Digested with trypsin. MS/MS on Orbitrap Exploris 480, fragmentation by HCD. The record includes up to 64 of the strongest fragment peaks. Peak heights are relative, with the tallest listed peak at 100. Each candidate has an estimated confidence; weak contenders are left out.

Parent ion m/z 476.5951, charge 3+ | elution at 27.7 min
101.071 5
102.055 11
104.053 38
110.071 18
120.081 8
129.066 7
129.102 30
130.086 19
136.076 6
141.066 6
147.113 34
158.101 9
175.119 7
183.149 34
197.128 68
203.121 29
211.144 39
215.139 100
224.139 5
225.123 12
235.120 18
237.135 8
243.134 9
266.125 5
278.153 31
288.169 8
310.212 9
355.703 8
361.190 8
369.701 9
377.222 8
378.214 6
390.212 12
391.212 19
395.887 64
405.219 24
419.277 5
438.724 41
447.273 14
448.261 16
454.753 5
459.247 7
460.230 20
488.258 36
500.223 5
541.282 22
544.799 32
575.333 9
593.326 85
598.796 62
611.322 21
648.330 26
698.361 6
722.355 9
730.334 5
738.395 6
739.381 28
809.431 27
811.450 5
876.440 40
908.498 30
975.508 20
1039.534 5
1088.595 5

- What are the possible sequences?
  1. ELPLVHQYAVMK, 99%

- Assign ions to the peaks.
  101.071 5 Q immonium
102.055 11 a_1
104.053 38 M immonium
110.071 18 H immonium
120.081 8 ?
129.066 7 ?
129.102 30 y_1-H2O
130.086 19 y_1-NH3
136.076 6 Y immonium
141.066 6 ?
147.113 34 y_1
158.101 9 ?
175.119 7 ?
183.149 34 internal LP-CO
197.128 68 ?
203.121 29 ?
211.144 39 internal LP
215.139 100 a_2
224.139 5 ?
225.123 12 b_2-H2O
235.120 18 ?
237.135 8 internal VH
243.134 9 b_2
266.125 5 internal HQ
278.153 31 y_2
288.169 8 ?
310.212 9 internal PLV
355.703 8 ?
361.190 8 ?
369.701 9 ?
377.222 8 y_3
378.214 6 ?
390.212 12 ?
391.212 19 ?
395.887 64 y_10+++
405.219 24 ?
419.277 5 ?
438.724 41 y_7++
447.273 14 internal PLVH
448.261 16 y_4
454.753 5 ?
459.247 7 ?
460.230 20 ?
488.258 36 y_8++
500.223 5 internal HQYA
541.282 22 ?
544.799 32 y_9++
575.333 9 internal PLVHQ
593.326 85 y_10++
598.796 62 ?
611.322 21 y_5
648.330 26 ?
698.361 6 ?
722.355 9 y_6-NH3
730.334 5 ?
738.395 6 internal PLVHQY
739.381 28 y_6
809.431 27 ?
811.450 5 ?
876.440 40 y_7
908.498 30 ?
975.508 20 y_8
1039.534 5 ?
1088.595 5 y_9